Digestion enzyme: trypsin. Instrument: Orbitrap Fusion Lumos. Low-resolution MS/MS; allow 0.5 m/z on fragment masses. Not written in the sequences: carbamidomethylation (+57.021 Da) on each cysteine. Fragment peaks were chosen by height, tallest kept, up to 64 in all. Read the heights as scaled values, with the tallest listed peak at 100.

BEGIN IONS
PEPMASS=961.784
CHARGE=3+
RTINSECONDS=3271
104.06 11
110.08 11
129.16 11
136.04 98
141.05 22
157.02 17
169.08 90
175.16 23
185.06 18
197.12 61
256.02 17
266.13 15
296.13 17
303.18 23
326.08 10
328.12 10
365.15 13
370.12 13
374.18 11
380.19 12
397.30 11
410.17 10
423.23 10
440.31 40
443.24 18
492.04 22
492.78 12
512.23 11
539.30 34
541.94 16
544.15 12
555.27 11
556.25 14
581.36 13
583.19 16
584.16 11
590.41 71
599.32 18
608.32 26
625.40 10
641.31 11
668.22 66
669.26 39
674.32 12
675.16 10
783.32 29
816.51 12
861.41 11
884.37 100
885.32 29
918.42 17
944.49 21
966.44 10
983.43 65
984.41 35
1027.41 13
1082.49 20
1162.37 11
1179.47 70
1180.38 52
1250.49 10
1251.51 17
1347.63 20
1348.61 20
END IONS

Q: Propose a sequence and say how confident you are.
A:
#1 VGNGDTGPNTGGMGAYSPAPVVTDEVHQR	99%

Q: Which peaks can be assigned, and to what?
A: immonium M 104.06 | immonium H 110.08 | immonium Y 136.04 | b2 157.02 | y1 175.16 | y2 303.18 | b4 328.12 | y3 440.31 | y4 539.30 | y9++ 541.94 | b6 544.15 | b7-H2O 583.19 | y10++ 590.41 | b14-H2O++ 599.32 | b14++ 608.32 | y5 668.22 | y12++ 674.32 | y6 783.32 | y7 884.37 | y7 isotope 885.32 | y8-NH3 966.44 | y8 983.43 | y8 isotope 984.41 | b12 1027.41 | y9 1082.49 | y10 1179.47 | y10 isotope 1180.38 | y11 1250.49 | y12 1347.63 | y12 isotope 1348.61